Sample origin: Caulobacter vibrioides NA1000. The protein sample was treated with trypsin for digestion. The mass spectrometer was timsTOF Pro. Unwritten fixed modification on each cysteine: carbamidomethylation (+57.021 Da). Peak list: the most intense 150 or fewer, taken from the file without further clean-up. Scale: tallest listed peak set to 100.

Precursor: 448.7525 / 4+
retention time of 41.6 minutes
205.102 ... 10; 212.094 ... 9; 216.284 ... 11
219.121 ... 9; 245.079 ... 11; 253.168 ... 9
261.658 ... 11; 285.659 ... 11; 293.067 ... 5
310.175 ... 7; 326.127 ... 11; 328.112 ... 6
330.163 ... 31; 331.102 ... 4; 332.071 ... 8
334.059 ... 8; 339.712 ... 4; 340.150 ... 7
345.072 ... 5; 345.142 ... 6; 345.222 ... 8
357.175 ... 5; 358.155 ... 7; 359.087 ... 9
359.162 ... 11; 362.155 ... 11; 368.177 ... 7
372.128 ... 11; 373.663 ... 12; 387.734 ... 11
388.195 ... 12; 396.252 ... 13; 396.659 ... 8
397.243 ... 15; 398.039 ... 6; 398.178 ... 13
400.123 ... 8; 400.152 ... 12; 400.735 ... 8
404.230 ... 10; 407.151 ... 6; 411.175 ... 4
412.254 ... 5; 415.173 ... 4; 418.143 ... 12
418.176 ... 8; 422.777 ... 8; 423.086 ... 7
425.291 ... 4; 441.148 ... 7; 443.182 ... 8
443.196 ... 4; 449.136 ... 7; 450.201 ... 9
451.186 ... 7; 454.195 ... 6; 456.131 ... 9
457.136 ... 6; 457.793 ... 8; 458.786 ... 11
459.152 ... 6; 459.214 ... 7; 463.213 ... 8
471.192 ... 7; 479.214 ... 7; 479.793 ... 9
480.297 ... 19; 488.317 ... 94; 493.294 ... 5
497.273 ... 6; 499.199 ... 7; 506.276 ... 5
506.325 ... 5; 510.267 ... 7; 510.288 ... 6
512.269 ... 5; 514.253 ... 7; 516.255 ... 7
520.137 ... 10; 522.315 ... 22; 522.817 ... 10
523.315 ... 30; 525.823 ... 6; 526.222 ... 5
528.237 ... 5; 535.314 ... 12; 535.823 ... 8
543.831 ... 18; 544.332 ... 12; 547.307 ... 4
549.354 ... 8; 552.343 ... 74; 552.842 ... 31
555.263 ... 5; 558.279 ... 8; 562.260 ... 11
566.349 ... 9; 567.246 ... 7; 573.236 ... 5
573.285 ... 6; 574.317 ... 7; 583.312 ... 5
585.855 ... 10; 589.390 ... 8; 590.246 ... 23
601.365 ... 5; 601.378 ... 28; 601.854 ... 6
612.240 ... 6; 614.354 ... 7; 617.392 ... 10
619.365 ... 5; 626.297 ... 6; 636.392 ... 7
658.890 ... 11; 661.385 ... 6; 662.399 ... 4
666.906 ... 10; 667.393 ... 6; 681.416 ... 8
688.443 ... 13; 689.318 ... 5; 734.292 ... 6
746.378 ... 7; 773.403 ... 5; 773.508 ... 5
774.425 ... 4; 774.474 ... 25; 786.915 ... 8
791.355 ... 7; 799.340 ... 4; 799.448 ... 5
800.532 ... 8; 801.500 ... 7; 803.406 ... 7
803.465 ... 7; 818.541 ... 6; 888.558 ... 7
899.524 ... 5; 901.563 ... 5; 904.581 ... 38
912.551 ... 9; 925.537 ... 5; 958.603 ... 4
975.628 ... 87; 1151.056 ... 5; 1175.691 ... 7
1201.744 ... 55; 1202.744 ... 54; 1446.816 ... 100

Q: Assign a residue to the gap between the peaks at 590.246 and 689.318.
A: They sit 99.072 apart, and that matches valine (V) (residue mass 99.068).

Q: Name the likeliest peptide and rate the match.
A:
* MTLDEVQAILRPHLR, 0.99

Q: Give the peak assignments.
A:
  522.315 y4
  261.658 y4 2+
  339.712 y5 2+ +R
  396.252 y6 2+ +L
  904.581 y7 +I
  975.628 y8 +A
  488.317 y8 2+
  552.343 y9 2+ +Q
  1446.816 y12 +DEV
  590.246 b5
  689.318 b6 +V
  661.385 y5-NH3
  774.474 y6-NH3
  958.603 y8-NH3
  479.793 y8-NH3 2+
  543.831 y9-NH3 2+
  443.196 b4-H2O
  205.102 a2
  330.163 int. TLD
  357.175 int. EVQ
  412.254 int. VQAI
  544.332 y9-NH3 2+ M+1
  552.842 y9 2+ M+1

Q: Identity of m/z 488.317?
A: For m/z 488.317, the assignment is y8 2+: the last 8 residues (AILRPHLR), charge 2+.

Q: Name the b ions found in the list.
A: b5 and b6.